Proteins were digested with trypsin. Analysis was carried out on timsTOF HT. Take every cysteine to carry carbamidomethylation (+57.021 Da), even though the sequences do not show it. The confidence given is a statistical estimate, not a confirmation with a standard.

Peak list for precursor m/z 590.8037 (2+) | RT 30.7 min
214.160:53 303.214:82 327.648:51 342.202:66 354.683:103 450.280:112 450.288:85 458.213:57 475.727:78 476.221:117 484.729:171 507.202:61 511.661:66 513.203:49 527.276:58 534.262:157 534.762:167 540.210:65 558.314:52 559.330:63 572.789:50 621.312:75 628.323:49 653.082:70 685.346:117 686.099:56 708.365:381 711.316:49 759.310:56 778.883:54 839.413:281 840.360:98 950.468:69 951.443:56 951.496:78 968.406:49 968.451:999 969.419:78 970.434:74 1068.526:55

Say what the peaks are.
303.214 -> y2; 450.280 -> y3; 708.365 -> y5; 354.683 -> y5++; 839.413 -> y6; 968.451 -> y7; 484.729 -> y7++; 534.262 -> y8++; 342.202 -> b3; 475.727 -> y7-H2O++; 476.221 -> y7-NH3++; 534.762 -> y8++ iso1

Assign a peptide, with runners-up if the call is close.
LVEMEEFRK 0.99

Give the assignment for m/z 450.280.
For m/z 450.280, the assignment is y3: the last 3 residues (FRK), charge 1+.

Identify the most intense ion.
m/z 968.451 is labelled y7, which refers to the last 7 residues (EMEEFRK), charge 1+.

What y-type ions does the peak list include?
y2, y3, y5, y6, y7 and y8.

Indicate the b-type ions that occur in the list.
b3.